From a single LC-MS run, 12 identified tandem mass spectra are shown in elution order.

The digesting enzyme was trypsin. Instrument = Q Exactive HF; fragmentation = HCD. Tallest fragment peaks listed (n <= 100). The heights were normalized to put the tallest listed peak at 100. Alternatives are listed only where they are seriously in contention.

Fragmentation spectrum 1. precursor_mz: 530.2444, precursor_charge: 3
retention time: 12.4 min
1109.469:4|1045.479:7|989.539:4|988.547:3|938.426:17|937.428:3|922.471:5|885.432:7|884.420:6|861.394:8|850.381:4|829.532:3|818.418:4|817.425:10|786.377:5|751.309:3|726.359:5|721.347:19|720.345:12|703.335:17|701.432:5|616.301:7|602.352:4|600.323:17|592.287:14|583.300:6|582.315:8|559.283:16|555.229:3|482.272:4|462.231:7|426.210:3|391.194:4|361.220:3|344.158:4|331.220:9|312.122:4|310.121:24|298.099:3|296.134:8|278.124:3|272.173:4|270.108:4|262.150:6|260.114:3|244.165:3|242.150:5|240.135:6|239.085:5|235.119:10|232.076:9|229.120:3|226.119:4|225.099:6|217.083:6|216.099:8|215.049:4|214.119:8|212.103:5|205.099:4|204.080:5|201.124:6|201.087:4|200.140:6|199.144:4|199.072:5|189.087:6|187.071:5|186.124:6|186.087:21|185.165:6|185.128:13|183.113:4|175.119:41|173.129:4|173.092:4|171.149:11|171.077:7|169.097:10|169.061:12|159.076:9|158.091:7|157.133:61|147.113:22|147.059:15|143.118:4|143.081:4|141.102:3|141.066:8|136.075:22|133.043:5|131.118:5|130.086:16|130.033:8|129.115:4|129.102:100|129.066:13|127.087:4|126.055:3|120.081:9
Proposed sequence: AIASHC[+57.0215]VM[+15.9949]SGPASER, 99%
Assignments: y1 175.119, y3 391.194, y4 462.231, y5 559.283, y6 616.301, y7 703.335, y8 850.381, y10 1109.469, b2 185.128, y1-NH3 158.091, y8-CH4SO 786.377, y10-CH4SO 1045.479, b7-H2O 721.347, a2 157.133, GPA internal 226.119, ASH-H2O internal 278.124, ASH internal 296.134, R immonium 129.115, C(cam) immonium 133.043

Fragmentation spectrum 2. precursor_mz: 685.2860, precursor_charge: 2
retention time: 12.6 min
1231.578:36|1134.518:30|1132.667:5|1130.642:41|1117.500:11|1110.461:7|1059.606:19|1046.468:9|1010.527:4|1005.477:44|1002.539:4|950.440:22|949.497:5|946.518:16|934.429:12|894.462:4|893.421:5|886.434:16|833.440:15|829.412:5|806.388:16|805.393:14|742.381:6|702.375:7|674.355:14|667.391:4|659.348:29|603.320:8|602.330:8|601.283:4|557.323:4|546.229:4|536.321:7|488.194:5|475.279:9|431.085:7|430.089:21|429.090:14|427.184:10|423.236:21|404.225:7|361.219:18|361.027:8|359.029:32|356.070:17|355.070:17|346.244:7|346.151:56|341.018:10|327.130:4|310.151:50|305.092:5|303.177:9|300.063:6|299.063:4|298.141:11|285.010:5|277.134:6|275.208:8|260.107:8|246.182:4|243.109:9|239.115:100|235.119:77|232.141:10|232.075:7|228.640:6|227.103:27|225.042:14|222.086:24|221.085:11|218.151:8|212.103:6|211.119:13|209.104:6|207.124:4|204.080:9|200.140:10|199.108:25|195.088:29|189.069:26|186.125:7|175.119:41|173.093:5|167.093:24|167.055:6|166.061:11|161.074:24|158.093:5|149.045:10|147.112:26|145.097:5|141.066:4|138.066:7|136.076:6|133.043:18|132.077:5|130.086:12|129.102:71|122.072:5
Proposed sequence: GMAC[+57.0215]GSM[+15.9949]GPTTAGR, 90%
Assignments: y1 175.119, y2 232.141, y3 303.177, y4 404.225, y6 602.330, y7 659.348, y8 806.388, y9 893.421, y10 950.440, y11 1110.461, b2 189.069, b3 260.107, y1-NH3 158.093, y8-CH4SO 742.381, y9-CH4SO 829.412, y10-CH4SO 886.434, y11-CH4SO 1046.468, y12-CH4SO 1117.500, a2 161.074, C(cam) immonium 133.043
Likely interfering peptide: HPEAEMAQNSVR, 2+, precursor 684.82. Ions: b2 235.119, y3 361.219, y5 603.320, y6 674.355, y9 1005.477, y10 1134.518, y11 1231.578

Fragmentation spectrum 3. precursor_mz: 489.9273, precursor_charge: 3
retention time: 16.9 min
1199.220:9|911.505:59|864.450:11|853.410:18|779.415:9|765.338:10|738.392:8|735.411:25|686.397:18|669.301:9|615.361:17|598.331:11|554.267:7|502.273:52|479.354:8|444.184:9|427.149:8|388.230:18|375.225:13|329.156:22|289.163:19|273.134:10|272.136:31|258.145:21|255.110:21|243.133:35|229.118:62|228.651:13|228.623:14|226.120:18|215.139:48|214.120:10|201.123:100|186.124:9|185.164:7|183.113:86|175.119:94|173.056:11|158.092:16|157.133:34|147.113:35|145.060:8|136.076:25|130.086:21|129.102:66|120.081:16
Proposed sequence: LDGDRPQALNVNR, 99%
Assignments: y1 175.119, y2 289.163, y3 388.230, y4 502.273, y5 615.361, y6 686.397, y8 911.505, b2 229.118, b8 853.410, y1-NH3 158.092, y2-NH3 272.136, y5-NH3 598.331, a2 201.123, a3 258.145, DG-CO internal 145.060, DG internal 173.056, NV-CO internal 186.124, NV internal 214.120, PQ internal 226.120, GDR internal 329.156, DGDR internal 444.184

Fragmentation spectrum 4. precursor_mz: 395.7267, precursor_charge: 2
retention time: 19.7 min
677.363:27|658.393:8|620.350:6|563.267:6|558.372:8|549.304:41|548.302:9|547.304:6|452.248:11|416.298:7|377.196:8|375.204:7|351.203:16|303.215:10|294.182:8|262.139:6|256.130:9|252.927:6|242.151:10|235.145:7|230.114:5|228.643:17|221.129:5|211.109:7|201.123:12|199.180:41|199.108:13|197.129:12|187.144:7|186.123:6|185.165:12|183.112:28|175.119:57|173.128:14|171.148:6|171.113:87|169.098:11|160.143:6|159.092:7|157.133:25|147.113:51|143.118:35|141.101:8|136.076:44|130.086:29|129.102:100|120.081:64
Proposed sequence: LGAPTGFK, 99%
Assignments: y1 147.113, y2 294.182, y3 351.203, y4 452.248, y5 549.304, y7 677.363, b2 171.113, b3 242.151, y1-H2O 129.102, y1-NH3 130.086, a2 143.118, AP-CO internal 141.101, AP internal 169.098, PT internal 199.108, PTG internal 256.130, F immonium 120.081

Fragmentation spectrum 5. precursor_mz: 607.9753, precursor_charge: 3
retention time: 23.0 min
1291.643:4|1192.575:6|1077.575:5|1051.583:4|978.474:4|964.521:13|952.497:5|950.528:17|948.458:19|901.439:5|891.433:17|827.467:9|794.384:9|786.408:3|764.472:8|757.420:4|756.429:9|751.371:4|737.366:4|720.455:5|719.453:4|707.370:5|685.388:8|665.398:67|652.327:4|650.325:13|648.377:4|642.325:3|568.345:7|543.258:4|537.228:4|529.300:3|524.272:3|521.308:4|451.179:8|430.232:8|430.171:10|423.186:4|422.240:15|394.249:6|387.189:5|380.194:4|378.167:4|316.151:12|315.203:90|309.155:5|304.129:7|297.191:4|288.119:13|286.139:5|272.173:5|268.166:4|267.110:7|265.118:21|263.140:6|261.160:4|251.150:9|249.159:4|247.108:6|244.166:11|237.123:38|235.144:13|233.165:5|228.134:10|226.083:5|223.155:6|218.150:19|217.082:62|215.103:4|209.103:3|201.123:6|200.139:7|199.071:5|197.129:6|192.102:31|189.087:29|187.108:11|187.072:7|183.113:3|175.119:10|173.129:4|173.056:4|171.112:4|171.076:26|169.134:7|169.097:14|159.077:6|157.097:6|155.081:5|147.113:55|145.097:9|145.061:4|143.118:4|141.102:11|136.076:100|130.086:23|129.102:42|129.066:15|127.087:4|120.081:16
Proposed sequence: TDVYEHLHAAGVVDPAK, 99%
Assignments: y1 147.113, y2 218.150, y3 315.203, y4 430.232, y5 529.300, y7 685.388, y8 756.429, y9 827.467, y10 964.521, b2 217.082, b3 316.151, y1-H2O 129.102, y1-NH3 130.086, y2-H2O 200.139, y2-NH3 201.123, y3-H2O 297.191, b2-H2O 199.071, a2 189.087, AGV internal 228.134, DVY internal 378.167, EHL internal 380.194, YEH internal 430.171, YEHL internal 543.258, Y immonium 136.076
Likely interfering peptide: YTGEVPPNLPK, 2+, precursor 607.82. Ions: y2 244.166, b2 265.118, b4 451.179, y5 568.345, y6 665.398, y7 764.472, y9 950.528, y10 1051.583

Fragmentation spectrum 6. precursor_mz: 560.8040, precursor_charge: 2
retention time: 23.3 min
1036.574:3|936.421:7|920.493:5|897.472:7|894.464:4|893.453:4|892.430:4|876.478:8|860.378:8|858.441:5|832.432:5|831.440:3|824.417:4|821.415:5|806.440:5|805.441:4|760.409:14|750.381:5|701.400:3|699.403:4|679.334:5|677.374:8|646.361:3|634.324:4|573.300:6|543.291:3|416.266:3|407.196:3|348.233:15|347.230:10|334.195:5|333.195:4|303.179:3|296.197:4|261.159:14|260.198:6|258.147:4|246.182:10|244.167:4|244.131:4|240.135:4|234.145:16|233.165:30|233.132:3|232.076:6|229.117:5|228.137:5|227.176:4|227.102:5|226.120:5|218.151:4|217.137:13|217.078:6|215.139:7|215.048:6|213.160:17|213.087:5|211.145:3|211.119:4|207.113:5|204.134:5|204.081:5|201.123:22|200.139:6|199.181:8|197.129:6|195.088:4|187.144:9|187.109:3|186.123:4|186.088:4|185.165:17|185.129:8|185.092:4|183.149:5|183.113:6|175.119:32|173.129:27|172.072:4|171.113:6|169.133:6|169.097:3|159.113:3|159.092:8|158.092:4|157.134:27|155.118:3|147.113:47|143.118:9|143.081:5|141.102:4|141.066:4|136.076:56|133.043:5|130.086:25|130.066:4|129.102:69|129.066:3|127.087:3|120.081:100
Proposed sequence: SIVAAAGFQEK, 99%
Assignments: y1 147.113, y6 679.334, y7 750.381, y8 821.415, y9 920.493, b2 201.123, y1-H2O 129.102, y1-NH3 130.086, y2-H2O 258.147, b2-H2O 183.113, a2 173.129, F immonium 120.081

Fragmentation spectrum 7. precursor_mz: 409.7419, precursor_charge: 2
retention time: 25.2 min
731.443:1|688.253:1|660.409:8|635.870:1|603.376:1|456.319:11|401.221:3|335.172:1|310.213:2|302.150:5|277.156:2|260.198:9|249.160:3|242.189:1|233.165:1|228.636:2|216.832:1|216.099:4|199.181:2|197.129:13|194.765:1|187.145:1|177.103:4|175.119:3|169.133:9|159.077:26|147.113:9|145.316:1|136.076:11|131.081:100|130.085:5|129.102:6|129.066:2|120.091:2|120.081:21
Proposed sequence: SAGFPVIK, 99%
Assignments: y1 147.113, y2 260.198, y4 456.319, y6 660.409, y7 731.443, b2 159.077, b3 216.099, y1-H2O 129.102, y1-NH3 130.085, a2 131.081, AG internal 129.066, PV-CO internal 169.133, PV internal 197.129, GFP internal 302.150, PVI internal 310.213, GFPV internal 401.221, F immonium 120.081

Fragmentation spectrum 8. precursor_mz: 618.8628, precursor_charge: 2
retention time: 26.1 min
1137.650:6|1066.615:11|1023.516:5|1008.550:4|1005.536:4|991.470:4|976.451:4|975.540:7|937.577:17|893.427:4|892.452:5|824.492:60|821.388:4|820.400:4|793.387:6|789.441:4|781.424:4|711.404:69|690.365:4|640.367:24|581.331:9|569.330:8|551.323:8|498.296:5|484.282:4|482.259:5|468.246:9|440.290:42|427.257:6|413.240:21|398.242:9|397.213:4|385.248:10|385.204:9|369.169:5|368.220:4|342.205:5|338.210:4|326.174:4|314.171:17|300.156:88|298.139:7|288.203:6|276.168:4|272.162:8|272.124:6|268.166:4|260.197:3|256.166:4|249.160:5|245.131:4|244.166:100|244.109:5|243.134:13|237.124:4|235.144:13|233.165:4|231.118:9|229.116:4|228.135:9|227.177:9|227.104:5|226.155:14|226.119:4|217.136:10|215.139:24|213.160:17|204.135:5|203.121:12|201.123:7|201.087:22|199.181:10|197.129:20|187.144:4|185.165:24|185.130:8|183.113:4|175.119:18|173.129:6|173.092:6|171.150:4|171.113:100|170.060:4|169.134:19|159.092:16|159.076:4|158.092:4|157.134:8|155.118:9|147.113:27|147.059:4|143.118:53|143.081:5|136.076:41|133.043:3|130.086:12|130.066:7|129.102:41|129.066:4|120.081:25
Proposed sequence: VAEIIAAEPVPK, 99%
Assignments: y1 147.113, y2 244.166, y4 440.290, y5 569.330, y6 640.367, y7 711.404, y8 824.492, y9 937.577, y10 1066.615, y11 1137.650, b2 171.113, b3 300.156, b4 413.240, y1-H2O 129.102, y1-NH3 130.086, y2-H2O 226.155, y5-H2O 551.323, a2 143.118, a3 272.162, a4 385.248, AA internal 143.081, IA-CO internal 157.134, PV-CO internal 169.134, AE-CO internal 173.092, IA internal 185.130, PV internal 197.129, II-CO internal 199.181, AE internal 201.087, EI-CO internal 215.139, EP internal 227.104, II internal 227.177, EI internal 243.134, IAA internal 256.166, AAE internal 272.124, AEP internal 298.139, AEI internal 314.171, AEII internal 427.257

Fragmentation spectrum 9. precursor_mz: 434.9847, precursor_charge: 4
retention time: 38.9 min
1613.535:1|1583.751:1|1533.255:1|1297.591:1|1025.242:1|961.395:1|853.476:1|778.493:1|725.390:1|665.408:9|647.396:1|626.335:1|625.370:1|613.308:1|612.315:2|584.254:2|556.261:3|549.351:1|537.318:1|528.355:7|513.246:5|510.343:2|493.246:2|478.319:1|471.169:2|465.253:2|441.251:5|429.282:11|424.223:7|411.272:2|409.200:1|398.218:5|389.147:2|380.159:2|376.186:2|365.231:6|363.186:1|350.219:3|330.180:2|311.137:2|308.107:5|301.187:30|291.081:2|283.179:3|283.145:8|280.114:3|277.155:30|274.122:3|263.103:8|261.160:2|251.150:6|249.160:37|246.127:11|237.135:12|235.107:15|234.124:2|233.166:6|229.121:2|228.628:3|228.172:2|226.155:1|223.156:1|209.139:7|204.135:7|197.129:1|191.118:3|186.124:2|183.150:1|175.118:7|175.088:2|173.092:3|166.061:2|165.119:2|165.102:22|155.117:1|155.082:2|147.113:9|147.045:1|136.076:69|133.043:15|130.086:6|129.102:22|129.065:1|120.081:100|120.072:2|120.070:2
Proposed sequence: LYFC[+57.0215]IDFLHVKPGK, 99%
Assignments: y1 147.113, y2 204.135, y3 301.187, y4 429.282, y5 528.355, y6 665.408, y7 778.493, b2 277.155, b3 424.223, b4 584.254, y1-H2O 129.102, y1-NH3 130.086, y2-H2O 186.124, y3-H2O 283.179, y4-H2O 411.272, a2 249.160, a4 556.261, PG internal 155.082, HV-CO internal 209.139, LH-CO internal 223.156, KP internal 226.155, VK internal 228.172, FL-CO internal 233.166, DF-CO internal 235.107, HV internal 237.135, C[+57.0215]I-CO internal 246.127, LH internal 251.150, FL internal 261.160, DF internal 263.103, C[+57.0215]I internal 274.122, FC[+57.0215]-CO internal 280.114, YF-CO internal 283.145, FC[+57.0215] internal 308.107, YF internal 311.137, LHV internal 350.219, HVK internal 365.231, IDF internal 376.186, C[+57.0215]ID internal 389.147, FLH internal 398.218, YFC[+57.0215] internal 471.169, DFLH internal 513.246, F immonium 120.081, C(cam) immonium 133.043, Y immonium 136.076

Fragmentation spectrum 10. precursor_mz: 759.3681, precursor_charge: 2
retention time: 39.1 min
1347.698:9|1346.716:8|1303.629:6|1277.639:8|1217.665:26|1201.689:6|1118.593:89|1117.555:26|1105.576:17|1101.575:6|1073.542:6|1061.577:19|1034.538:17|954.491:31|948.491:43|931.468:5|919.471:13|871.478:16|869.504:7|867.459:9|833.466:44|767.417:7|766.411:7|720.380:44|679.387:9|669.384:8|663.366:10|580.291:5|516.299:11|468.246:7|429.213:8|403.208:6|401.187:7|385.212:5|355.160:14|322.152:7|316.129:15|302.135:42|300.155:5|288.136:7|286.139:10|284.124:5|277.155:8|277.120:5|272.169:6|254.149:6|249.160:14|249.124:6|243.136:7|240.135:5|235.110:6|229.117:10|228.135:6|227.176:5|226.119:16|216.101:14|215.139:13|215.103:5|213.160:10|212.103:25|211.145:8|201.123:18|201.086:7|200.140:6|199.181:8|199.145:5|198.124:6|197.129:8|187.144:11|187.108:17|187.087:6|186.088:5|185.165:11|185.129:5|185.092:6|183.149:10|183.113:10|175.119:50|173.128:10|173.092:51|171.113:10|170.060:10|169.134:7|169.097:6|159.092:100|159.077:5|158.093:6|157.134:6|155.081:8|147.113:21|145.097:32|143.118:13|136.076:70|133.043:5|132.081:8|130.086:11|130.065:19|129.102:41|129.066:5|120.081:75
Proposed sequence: DVWYSTSYLLDR, 99%
Assignments: y1 175.119, y6 766.411, y7 867.459, y8 954.491, y9 1117.555, y10 1303.629, b2 215.103, b3 401.187, y1-NH3 158.093, a2 187.108, Y immonium 136.076, W immonium 159.092

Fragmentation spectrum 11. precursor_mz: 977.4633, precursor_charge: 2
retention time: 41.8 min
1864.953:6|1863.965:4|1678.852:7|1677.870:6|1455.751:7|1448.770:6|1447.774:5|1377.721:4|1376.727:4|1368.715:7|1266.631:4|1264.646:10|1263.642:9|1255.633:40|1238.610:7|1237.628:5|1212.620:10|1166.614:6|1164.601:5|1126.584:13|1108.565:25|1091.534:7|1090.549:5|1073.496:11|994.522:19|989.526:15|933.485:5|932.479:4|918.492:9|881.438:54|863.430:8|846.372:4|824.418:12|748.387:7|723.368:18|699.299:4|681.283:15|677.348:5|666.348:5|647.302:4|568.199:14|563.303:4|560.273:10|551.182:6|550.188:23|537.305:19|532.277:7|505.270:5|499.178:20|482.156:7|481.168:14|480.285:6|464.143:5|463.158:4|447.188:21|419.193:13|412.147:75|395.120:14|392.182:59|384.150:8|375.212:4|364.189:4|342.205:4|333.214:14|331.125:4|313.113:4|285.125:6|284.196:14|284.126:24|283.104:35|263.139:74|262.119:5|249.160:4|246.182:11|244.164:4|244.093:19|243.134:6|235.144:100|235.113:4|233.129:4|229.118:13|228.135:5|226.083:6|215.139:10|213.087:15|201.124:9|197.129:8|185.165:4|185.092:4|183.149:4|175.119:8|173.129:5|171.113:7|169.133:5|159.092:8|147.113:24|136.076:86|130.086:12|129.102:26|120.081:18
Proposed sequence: [-17.0265]-QGNESSIFNLGTGEGFSVK, 99%
Assignments: y1 147.113, y2 246.182, y3 333.214, y4 480.285, y5 537.305, y6 666.348, y7 723.368, y8 824.418, y9 881.438, y10 994.522, y11 1108.565, y12 1255.633, y13 1368.715, y14 1455.751, b3 283.104, b4 412.147, b5 499.178, b7 699.299, b8 846.372, b10 1073.496, y1-H2O 129.102, y1-NH3 130.086, y9-H2O 863.430, y11-H2O 1090.549, y11-NH3 1091.534, y12-H2O 1237.628, y12-NH3 1238.610, b4-NH3 395.120, b5-H2O 481.168, b5-NH3 482.156, b6-H2O 568.199, b7-H2O 681.283, a4 384.150, GEG-H2O internal 226.083, GEG internal 244.093, NES-H2O internal 313.113, NES internal 331.125, F immonium 120.081
Likely interfering peptide: YVELPDAYISVTEALHHAGIANSTEVK, 3+, precursor 976.50. Ions: b2 263.139, b3 392.182, b4 505.270, y5 563.303, y6 677.348, y7 748.387, y9 918.492, y10 989.526, y11 1126.584, y12 1263.642, y13 1376.727, y14 1447.774, y18 1863.965

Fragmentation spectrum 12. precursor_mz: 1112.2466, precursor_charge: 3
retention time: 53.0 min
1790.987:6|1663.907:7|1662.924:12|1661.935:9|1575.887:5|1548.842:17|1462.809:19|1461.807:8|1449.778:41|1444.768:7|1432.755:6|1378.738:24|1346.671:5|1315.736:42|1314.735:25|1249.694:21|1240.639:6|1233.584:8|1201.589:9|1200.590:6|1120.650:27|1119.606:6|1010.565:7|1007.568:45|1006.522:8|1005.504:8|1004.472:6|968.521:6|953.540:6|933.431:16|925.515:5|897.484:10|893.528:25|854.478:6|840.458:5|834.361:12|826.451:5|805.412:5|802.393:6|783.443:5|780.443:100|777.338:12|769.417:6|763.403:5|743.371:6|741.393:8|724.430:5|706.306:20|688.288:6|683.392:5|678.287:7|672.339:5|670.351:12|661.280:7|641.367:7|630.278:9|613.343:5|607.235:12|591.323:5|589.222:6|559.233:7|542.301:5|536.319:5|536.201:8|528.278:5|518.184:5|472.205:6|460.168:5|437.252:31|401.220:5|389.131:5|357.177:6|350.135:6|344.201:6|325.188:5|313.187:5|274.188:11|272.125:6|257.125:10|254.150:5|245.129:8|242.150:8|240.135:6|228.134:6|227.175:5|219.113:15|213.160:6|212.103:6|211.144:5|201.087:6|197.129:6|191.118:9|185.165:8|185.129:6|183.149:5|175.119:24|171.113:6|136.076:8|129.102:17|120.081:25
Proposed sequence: FSDADAVAGVATGAIAQGALVAEELNLPFVYVR, 99%
Assignments: y1 175.119, y2 274.188, y3 437.252, y4 536.319, y5 683.392, y6 780.443, y7 893.528, y8 1007.568, y9 1120.650, y10 1249.694, y11 1378.738, y12 1449.778, y13 1548.842, y14 1661.935, b3 350.135, b5 536.201, b6 607.235, b7 706.306, b8 777.338, b9 834.361, b10 933.431, b11 1004.472, b14 1233.584, b15 1346.671, y12-NH3 1432.755, b5-H2O 518.184, b6-H2O 589.222, b7-H2O 688.288, AV internal 171.113, LP-CO internal 183.149, AI internal 185.129, LV-CO internal 185.165, AE internal 201.087, LP internal 211.144, LV internal 213.160, LN internal 228.134, AVA internal 242.150, PF internal 245.129, AQG internal 257.125, IAQ internal 313.187, NLP internal 325.188, ELN internal 357.177, SDAD internal 389.131, F immonium 120.081, Y immonium 136.076